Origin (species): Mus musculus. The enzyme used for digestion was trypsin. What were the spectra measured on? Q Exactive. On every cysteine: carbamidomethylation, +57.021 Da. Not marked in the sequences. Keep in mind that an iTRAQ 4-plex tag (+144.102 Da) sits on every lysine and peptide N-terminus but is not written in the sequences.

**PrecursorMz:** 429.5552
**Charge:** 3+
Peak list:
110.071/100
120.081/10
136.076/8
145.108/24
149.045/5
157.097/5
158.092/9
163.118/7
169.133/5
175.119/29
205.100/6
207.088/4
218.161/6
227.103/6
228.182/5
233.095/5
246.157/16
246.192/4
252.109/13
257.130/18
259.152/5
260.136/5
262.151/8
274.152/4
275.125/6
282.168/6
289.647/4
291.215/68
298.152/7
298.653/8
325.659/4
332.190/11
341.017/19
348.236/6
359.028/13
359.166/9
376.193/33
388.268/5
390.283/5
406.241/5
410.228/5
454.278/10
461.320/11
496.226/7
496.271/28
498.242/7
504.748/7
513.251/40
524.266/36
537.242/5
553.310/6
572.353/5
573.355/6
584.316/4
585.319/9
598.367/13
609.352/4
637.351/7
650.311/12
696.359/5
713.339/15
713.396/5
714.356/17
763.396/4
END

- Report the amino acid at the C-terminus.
  Arginine (R).

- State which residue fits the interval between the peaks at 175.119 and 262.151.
  It works out to 87.032, which fits serine (S) (residue mass 87.032).

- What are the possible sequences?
  TMFLHHNSR
How sure: 0.99

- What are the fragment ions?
  110.071 [immonium H], 513.251 [y(4)], 524.266 [b(3)], 376.193 [y(3)], 175.119 [y(1)], 496.271 [a(3)], 145.108 [cleaved tag], 257.130 [y(4)^2+], 246.157 [b(1)], 252.109 [int. HN], 650.311 [y(5)], 120.081 [immonium F], 359.166 [y(3)-NH3], 158.092 [y(1)-NH3], 262.151 [y(2)], 504.748 [b(7)-NH3^2+], 496.226 [y(4)-NH3], 637.351 [b(4)], 275.125 [int. HH], 218.161 [a(1)], 325.659 [y(5)^2+], 609.352 [a(4)], 763.396 [y(6)]